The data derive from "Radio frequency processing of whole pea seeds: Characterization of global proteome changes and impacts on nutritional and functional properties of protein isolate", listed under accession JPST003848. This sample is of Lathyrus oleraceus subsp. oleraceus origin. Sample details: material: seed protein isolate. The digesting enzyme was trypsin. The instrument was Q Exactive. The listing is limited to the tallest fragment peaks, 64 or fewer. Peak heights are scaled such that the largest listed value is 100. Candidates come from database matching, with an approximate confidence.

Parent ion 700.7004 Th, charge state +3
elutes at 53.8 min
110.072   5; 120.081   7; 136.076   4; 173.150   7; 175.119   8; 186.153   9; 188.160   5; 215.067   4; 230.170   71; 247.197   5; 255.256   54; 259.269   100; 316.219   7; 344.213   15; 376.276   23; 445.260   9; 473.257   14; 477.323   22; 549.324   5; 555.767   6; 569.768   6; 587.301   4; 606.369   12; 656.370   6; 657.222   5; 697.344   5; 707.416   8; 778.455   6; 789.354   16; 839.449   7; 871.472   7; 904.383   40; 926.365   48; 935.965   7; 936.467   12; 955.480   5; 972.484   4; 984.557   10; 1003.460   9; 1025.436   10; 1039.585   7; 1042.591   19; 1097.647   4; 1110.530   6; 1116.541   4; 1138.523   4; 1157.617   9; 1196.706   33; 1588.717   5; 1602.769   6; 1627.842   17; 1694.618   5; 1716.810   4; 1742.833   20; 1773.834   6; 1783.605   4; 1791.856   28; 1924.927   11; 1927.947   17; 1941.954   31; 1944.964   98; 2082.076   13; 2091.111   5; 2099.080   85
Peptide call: no confident match